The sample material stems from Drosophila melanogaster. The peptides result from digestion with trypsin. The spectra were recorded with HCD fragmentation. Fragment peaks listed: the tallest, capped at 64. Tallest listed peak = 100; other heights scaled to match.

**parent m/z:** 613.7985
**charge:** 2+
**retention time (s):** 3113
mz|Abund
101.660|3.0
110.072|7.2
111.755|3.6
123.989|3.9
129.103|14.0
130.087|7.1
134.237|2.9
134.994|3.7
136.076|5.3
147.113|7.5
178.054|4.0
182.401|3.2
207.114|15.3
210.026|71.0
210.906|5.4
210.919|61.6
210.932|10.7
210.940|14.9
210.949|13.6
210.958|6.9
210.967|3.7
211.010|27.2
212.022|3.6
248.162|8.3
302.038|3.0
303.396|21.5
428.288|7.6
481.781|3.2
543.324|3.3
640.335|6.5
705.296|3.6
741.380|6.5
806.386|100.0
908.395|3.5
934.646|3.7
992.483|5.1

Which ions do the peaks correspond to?
147.11 y1, 248.16 y2, 640.34 y6, 741.38 y7, 992.48 y10, 908.40 b9, 129.10 y1-H2O, 130.09 y1-NH3, 207.11 a2, 110.07 immonium H, 136.08 immonium Y

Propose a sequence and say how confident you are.
1. SFGGHTAYSATK 99%